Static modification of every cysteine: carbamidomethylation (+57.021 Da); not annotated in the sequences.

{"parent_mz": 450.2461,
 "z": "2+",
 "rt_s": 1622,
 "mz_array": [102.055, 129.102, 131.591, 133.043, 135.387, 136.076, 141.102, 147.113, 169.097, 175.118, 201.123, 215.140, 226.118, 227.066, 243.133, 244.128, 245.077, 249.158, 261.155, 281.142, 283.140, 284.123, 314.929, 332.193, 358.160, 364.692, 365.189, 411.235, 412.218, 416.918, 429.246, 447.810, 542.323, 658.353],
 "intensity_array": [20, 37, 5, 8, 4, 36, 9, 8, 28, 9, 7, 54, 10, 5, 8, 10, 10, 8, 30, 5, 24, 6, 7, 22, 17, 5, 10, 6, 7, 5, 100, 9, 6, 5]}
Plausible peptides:
1) IEDIPANK 99%
Modified residues: none
Elemental formula: C39H66N10O14
Calculated mass: 898.4760 Da
Precursor error: +1.8 ppm
Explained intensity: 74%
Source protein: Solute carrier family 15 member 2 (SLC15A2, Q16348)
Residues: 598-605
Protein's organism: Homo sapiens
Measured neutral mass: 898.478 Da
Stretches of unproven order: I1-E2
Assigned peaks: {"y1": 147.113, "y2": 261.155, "y3": 332.193, "y4": 429.246, "y5": 542.323, "b2": 243.133, "b3": 358.160, "y1-H2O": 129.102, "y2-NH3": 244.128, "y4-H2O": 411.235, "y4-NH3": 412.218, "a2": 215.140, "internal PA-CO": 141.102, "internal PA": 169.097, "internal ED-H2O": 227.066, "internal ED": 245.077, "internal PAN": 283.140, "immonium E": 102.055}

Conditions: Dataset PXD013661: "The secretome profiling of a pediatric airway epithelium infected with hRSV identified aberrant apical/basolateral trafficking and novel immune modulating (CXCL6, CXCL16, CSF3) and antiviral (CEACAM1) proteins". The sample is from Homo sapiens. Protease: trypsin. MS2 spectra: HCD, acquired on Q Exactive.